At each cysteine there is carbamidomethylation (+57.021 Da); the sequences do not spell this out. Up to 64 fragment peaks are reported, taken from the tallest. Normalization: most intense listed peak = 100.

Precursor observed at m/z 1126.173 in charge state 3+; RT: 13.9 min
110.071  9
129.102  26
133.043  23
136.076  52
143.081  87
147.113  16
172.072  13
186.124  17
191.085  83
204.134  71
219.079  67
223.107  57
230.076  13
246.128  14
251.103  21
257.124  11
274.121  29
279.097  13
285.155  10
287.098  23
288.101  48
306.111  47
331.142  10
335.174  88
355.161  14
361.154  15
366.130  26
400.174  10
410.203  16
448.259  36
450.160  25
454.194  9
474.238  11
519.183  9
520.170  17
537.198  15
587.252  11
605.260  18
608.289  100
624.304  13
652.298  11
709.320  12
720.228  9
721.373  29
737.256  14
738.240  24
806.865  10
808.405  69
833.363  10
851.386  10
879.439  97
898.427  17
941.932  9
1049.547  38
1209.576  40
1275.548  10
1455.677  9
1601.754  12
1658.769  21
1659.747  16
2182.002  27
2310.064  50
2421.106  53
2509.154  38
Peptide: SMSYDNGLAQGAGLESHGGSTFCGIASLCLMGK
Probability correct: 99%
Elemental formula: C140H222N40O49S4; Explained intensity: 82%; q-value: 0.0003; Neutral mass: 3375.497 Da; Order not fixed by the main ion series: S1-M2, Y4-L8, A9-Q10, G11-A12, G13-E15, S16-H17, G19-F22, G24-I25
Matched peaks: 110.071 Imm-H; 129.102 y1-H2O+; 133.043 Imm-C(cam); 136.076 Imm-Y; 147.113 y1+; 172.072 int(NG); 186.124 y2-H2O+; 191.085 a2+; 204.134 y2+; 219.079 b2+; 223.107 int(SY-CO); 230.076 int(DN); 246.128 int(LC-CO); 251.103 int(SY); 257.124 int(AQG); 274.121 int(LC); 279.097 int(YD); 285.155 int(NGL); 287.098 int(DNG); 288.101 b3-H2O+; 306.111 b3+; 331.142 int(CGI); 335.174 y3+; 361.154 int(SLC); 366.130 int(SYD); 448.259 y4+; 450.160 int(YDNG); 474.238 int(SLCL); 608.289 y5+; 721.373 y6+; 737.256 b7-H2O+; 738.240 b7-NH3+; 808.405 y7+; 879.439 y8+; 941.932 y18++; 1049.547 y10+; 1209.576 y11+; 1601.754 y15+; 1658.769 y16+; 2182.002 y21+; 2310.064 y23+; 2421.106 y24-NH3+; 2509.154 y25+

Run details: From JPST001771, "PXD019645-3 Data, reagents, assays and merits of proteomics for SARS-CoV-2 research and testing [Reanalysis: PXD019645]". Recorded for this sample: material: cells. Proteolysis was carried out with trypsin. MS instrument: Orbitrap Fusion Lumos.